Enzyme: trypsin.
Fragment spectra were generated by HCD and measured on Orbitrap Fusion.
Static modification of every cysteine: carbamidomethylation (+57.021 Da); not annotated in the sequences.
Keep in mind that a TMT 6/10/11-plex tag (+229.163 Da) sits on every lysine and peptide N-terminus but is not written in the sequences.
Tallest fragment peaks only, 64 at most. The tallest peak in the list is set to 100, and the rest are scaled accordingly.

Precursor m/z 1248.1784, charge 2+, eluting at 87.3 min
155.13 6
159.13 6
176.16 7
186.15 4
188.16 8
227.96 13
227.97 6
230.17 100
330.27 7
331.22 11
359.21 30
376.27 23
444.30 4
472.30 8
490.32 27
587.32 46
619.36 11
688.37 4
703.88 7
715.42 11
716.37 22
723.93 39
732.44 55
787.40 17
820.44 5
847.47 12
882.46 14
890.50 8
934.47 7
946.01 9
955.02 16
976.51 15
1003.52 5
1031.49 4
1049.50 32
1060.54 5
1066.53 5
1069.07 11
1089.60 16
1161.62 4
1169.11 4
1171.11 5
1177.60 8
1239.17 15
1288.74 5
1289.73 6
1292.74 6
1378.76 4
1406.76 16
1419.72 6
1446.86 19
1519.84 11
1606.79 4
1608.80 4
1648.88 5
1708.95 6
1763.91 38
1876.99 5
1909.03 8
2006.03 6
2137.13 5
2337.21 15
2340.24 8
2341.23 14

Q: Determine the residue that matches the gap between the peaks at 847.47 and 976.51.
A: A gap of 129.04 fits glutamate (E), residue mass 129.04.

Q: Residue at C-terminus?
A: The residue is lysine (K).

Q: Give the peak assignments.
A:
- y1, 376.27
- y2, 490.32
- y3, 619.36
- y4, 732.44
- y5, 847.47
- y6, 976.51
- y7, 1089.60
- y8, 1446.86
- y8²⁺, 723.93
- y10, 1708.95
- y11²⁺, 890.50
- y12, 1909.03
- y12²⁺, 955.02
- y14, 2137.13
- y14²⁺, 1069.07
- b1, 359.21
- b2, 472.30
- b3, 587.32
- b4, 716.37
- b5, 787.40
- b6, 934.47
- b7, 1049.50
- b8, 1406.76
- b8²⁺, 703.88
- b9, 1519.84
- b10, 1648.88
- b11, 1763.91
- b11²⁺, 882.46
- b12, 1876.99
- b13, 2006.03
- b13²⁺, 1003.52
- b14²⁺, 1060.54
- y4-NH3, 715.42
- y12-H2O²⁺, 946.01
- b7-H2O, 1031.49
- a1, 331.22
- a2, 444.30
- a4, 688.37
- a8, 1378.76
- parent-H2O²⁺, 1239.17
- whole tag, 230.17

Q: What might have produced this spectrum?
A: ELDEAFDKIEDLENK 99%

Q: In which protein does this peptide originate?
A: Myosin heavy chain, non-muscle (zip, Q99323), residues 1575 to 1589.

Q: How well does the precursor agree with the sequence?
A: That is an error of +0.4 ppm, since the calculated m/z is 1248.1778.